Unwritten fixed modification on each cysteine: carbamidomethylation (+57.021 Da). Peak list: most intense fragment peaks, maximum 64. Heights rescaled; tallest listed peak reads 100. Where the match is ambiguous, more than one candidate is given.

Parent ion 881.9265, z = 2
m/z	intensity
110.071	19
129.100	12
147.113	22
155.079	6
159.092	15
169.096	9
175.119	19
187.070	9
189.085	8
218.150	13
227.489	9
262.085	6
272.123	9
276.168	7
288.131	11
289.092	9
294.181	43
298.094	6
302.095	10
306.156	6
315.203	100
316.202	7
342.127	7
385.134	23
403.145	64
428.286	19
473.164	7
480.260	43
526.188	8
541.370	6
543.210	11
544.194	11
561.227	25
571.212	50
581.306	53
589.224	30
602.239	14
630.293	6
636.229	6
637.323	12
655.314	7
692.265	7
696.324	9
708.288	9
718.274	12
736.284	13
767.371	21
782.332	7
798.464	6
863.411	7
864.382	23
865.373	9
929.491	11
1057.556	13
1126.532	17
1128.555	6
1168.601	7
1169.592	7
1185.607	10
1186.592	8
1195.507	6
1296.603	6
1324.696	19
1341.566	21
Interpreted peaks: {"y1 +K": 147.113, "y2 +A": 218.150, "y3 +P": 315.203, "y4 +L": 428.286, "y5 +L": 541.370, "y7 +QE": 798.464, "y9 +QM": 1057.556, "b2 +ST": 189.085, "y1-18": 129.100, "y10-17": 1168.601, "b3-18": 272.123}
Candidate: STTCQQQMQELLPAK [high, 99%]
Mods: only the fixed ones
Calculated mass: 1761.8390 Da
Precursor mass error: -0.3 ppm
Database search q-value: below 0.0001
Protein match: Complement factor B (CFB, P81187)
Position in protein: 612-626
Measured neutral mass: 1761.838 Da

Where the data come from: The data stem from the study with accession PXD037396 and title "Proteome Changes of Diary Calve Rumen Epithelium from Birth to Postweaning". Sample from Bos taurus. Experimental condition: strain: Holstein; material: rumen epithelium. Protein digestion was performed with trypsin. The instrument in this experiment was Q Exactive HF; ions were fragmented by HCD.